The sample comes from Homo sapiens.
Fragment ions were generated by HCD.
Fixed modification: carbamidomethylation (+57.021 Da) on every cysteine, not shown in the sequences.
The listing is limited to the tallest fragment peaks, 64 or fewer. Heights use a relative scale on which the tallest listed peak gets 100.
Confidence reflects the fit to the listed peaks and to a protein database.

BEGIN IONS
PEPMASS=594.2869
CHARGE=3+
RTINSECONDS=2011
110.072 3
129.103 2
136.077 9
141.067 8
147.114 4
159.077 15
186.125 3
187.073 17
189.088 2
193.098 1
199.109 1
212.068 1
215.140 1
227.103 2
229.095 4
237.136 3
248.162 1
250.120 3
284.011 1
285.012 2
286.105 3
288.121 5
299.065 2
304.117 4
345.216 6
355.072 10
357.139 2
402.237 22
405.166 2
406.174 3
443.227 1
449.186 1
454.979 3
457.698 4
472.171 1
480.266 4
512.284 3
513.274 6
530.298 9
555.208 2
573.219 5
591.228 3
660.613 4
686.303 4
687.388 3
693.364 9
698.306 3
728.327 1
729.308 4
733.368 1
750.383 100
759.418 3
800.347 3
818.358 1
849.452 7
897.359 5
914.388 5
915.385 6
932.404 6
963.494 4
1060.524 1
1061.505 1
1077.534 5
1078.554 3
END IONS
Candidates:
* GETSDTLNNVGYQGPTK: 99%
Mods: none
Elemental formula: C74H117N21O30
Matched intensity: 78%
Cleavages seen: 13 of 16
Species: Homo sapiens
Neutral mass: 1779.839 Da
Stretches of unproven order: G1-E2, S4-T6
Fragment ions: 129.10 [y1-18], 136.08 [Imm-Y], 147.11 [y1], 159.08 [a2], 187.07 [b2], 189.09 [int(TS)], 199.11 [int(PT)], 215.14 [int(TL)], 229.10 [int(NN)], 248.16 [y2], 286.11 [int(TSD-18)], 288.12 [b3], 304.12 [int(TSD)], 345.22 [y3], 357.14 [b4-18], 402.24 [y4], 405.17 [int(TSDT)], 406.17 [int(GYQG)], 443.23 [int(TLNN)], 472.17 [b5-18], 512.28 [y5-18], 513.27 [y5-17], 530.30 [y5], 573.22 [b6-18], 591.23 [b6], 686.30 [b7-18], 693.36 [y6], 750.38 [y7], 800.35 [b8-18], 818.36 [b8], 849.45 [y8], 914.39 [b9-18], 915.39 [b9-17], 932.40 [b9], 963.49 [y9], 1060.52 [y10-17], 1077.53 [y10]